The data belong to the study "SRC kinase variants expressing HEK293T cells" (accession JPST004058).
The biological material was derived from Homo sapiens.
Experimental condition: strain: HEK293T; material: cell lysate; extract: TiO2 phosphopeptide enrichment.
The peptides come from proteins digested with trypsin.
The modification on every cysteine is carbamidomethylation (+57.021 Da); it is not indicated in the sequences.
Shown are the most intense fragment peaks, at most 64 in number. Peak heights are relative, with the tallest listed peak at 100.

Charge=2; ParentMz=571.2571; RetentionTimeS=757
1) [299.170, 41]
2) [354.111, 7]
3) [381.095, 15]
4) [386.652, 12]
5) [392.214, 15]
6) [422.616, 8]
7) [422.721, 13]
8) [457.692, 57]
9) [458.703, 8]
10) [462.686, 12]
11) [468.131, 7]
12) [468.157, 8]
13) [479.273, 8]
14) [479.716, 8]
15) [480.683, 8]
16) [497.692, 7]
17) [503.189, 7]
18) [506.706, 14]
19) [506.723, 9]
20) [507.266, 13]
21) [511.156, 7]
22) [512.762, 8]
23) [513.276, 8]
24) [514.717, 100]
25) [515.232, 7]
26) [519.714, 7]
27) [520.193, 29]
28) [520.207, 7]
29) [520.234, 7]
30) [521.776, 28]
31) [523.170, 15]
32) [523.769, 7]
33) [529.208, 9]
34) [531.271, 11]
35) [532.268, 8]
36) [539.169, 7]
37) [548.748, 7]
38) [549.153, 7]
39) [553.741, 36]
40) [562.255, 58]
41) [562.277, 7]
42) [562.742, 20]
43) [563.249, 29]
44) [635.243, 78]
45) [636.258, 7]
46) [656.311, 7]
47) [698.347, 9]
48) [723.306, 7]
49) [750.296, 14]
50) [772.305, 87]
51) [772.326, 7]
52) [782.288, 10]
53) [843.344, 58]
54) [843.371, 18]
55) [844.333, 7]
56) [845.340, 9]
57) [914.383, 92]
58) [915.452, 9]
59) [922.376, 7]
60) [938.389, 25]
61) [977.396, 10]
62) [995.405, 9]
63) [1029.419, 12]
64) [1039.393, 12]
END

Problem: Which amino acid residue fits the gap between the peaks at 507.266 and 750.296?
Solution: The residue matching the gap of 243.030 is tyrosine (Y) with phosphorylation, residue mass 243.030.

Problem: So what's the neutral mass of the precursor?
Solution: It comes to 1140.500 Da, via (m/z − 1.00728) × 2.

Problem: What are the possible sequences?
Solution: {"LNAAHY[Phospho]STGK": "99%"}

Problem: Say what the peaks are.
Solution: 299.170 b3 | 381.095 int. HY[Phospho] | 386.652 y6²⁺ | 392.214 y4 | 457.692 y8²⁺ | 468.131 int. HY[Phospho]S | 479.273 a5 | 507.266 b5 | 514.717 y9²⁺ | 523.170 int. AAHY[Phospho] | 539.169 int. AHY[Phospho]S | 562.255 precursor-H2O²⁺ | 562.742 precursor-NH3²⁺ | 635.243 y5 | 750.296 b6 | 772.305 y6 | 843.344 y7 | 914.383 y8 | 938.389 b8 | 977.396 b9-H2O | 995.405 b9

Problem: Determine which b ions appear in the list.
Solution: b3, b5, b6, b8 and b9.